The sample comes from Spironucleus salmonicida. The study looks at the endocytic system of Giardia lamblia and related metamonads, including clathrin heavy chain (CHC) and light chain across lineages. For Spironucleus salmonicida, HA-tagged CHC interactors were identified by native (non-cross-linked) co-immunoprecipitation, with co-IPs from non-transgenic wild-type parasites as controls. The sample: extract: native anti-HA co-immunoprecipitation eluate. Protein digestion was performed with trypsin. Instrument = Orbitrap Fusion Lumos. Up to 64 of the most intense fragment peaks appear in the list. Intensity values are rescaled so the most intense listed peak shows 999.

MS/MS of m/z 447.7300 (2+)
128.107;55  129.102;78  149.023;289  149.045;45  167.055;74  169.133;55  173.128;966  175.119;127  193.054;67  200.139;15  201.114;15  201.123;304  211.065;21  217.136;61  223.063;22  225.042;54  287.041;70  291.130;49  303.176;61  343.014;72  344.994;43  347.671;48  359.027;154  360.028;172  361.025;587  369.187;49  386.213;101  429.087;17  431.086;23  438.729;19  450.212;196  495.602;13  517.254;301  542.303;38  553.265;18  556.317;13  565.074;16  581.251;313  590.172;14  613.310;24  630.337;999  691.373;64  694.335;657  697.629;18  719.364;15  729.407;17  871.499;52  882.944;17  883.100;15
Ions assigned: y1 at 175.119 | y3 at 303.176 | y4 at 450.212 | y5 at 581.251 | y5++ at 291.130 | y6 at 694.335 | y6++ at 347.671 | b2 at 201.123 | y4-CH4SO at 386.213 | y5-CH4SO at 517.254 | y6-CH4SO at 630.337 | y7-CH4SO at 729.407 | a2 at 173.128
Assignment: TVLMM(ox)GAR (confidence 98%)
Modified residues: oxidation on M5 | Chemical formula: C36H67N11O11S2 | Monoisotopic mass: 893.4463 Da | Intensity explained: 64% | Backbone bonds with an ion: 5 of 7 | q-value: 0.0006 | Protein match: Elongation factor 2 (SS50377_15477, V6LIQ4) | Protein positions: 429-436